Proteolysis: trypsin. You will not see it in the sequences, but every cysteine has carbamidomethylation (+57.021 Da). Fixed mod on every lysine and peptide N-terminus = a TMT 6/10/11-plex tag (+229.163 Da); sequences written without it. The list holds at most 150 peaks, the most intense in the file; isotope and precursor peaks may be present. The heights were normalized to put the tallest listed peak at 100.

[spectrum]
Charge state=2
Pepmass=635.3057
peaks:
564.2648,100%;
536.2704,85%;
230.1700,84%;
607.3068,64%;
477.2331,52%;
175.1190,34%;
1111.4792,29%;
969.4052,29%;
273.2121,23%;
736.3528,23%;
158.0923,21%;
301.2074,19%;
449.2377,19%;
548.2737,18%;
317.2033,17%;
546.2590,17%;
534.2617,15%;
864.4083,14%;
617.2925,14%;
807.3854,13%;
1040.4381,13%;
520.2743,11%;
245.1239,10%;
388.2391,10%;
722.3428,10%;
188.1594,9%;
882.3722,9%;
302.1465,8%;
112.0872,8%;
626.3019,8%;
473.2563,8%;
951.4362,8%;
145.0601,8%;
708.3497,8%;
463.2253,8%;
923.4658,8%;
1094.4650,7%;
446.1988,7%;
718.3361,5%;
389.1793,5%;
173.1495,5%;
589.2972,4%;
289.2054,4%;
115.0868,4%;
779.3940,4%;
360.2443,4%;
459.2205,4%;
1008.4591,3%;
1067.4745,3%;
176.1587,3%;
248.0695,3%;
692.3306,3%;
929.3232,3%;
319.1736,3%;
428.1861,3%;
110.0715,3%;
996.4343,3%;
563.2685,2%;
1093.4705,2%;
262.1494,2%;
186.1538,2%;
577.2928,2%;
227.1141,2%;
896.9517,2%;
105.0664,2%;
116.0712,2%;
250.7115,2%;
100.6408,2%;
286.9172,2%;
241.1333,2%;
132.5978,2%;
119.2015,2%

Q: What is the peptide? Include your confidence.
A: ASCSTAGSGSR - 0.99

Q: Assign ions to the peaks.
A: 112.0872 -> imm(R-NH3) | 158.0923 -> y1-NH3 | 175.1190 -> y1 | 230.1700 -> intact tag | 245.1239 -> y2-NH3 | 262.1494 -> y2 | 273.2121 -> a1 | 301.2074 -> b1 | 302.1465 -> y3-NH3 | 319.1736 -> y3 | 360.2443 -> a2 | 388.2391 -> b2 | 389.1793 -> y4-NH3 | 446.1988 -> y5-NH3 | 463.2253 -> y5 | 520.2743 -> a3 | 534.2617 -> y6 | 548.2737 -> b3 | 617.2925 -> b4-H2O | 626.3019 -> precursor-H2O(2+) | 708.3497 -> a5 | 718.3361 -> b5-H2O | 722.3428 -> y8 | 736.3528 -> b5 | 779.3940 -> a6 | 807.3854 -> b6 | 864.4083 -> b7 | 882.3722 -> y9 | 951.4362 -> b8 | 969.4052 -> y10 | 1008.4591 -> b9